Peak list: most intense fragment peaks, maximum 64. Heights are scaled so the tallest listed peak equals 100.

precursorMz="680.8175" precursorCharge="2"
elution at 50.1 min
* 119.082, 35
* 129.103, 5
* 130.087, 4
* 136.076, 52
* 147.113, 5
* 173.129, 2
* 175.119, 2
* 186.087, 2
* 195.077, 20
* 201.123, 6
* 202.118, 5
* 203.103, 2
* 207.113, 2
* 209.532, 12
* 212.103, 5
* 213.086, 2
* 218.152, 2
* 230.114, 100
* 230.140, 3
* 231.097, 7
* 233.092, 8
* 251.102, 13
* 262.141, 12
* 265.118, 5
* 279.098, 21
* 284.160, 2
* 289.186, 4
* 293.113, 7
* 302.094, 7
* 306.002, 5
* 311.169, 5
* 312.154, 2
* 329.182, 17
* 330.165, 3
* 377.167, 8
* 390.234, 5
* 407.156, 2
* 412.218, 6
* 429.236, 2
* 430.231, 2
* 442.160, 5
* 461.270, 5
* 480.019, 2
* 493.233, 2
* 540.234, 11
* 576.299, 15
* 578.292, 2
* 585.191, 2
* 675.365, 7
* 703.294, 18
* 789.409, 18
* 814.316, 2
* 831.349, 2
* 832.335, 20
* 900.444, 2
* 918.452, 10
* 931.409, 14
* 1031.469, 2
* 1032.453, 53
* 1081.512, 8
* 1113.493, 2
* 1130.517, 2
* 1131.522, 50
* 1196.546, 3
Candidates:
- TQVTVEYYN[Deamidated]DK [almost certain]
Chemical formula: C60H89N13O23
Error: +0.7 ppm
Bond coverage: 9 of 10
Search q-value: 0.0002
Precursor neutral mass: 1359.620 Da
Order taken from the database: T1-Q2
Explained peaks: y1 (147.113), y2 (262.141), y3 (377.167), y4 (540.234), y5 (703.294), y6 (832.335), y7 (931.409), y8 (1032.453), y9 (1131.522), b2 (230.114), b3 (329.182), b4 (430.231), y1-H2O (129.103), y1-NH3 (130.087), b2-H2O (212.103), b2-NH3 (213.086), b3-H2O (311.169), b3-NH3 (312.154), b4-H2O (412.218), a2 (202.118), int VT-CO (173.129), int VT (201.123), int YN[Deamidated]-CO (251.102), int EY-CO (265.118), int YN[Deamidated] (279.098), int EY (293.113), int TVE (330.165), int VTVE (429.236), int YYN[Deamidated] (442.160), int TVEY (493.233), imm(Y) (136.076)

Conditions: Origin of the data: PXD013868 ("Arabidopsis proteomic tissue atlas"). Derived from Arabidopsis thaliana. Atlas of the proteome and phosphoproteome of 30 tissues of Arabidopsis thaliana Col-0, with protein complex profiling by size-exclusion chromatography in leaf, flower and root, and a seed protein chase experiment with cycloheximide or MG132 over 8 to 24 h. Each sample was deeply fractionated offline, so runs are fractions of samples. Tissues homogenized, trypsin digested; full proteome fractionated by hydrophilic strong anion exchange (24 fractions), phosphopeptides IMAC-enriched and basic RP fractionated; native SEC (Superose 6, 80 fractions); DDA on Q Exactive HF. Conditions of this sample: strain: Columbia-0; genotype: wild type. Protease for the digest: trypsin. Fragmentation was carried out by HCD, with Q Exactive HF as the instrument.